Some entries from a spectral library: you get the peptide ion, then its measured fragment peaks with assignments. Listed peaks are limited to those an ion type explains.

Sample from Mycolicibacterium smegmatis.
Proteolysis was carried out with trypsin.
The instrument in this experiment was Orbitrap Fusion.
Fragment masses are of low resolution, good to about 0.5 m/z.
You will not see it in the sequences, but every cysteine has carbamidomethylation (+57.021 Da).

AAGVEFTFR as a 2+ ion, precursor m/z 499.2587
699.37 : 100 y5, 855.55 : 85 y7, 570.41 : 60 y4, 143.04 : 43 b2,
200.14 : 41 b3, 700.36 : 31 y5 iso1, 175.12 : 25 y1, 856.55 : 21 y7 iso1,
271.19 : 21 a4, 423.29 : 18 y3, 157.02 : 18 y1-H2O, 681.32 : 14 y5-H2O,
798.42 : 14 y6, 305.24 : 11 y2-NH3, 406.17 : 8 y3-NH3, 322.20 : 8 y2,
571.38 : 8 y4 iso1, 120.25 : 7 F immonium, 799.42 : 6 y6 iso1, 926.46 : 5 y8,
405.21 : 5 y3-H2O, 553.28 : 4 y4-NH3, 552.31 : 4 y4-H2O, 838.39 : 3 y7-NH3,
927.37 : 3 y8 iso1, 424.25 : 3 y3 iso1
Certainty: firm, 99%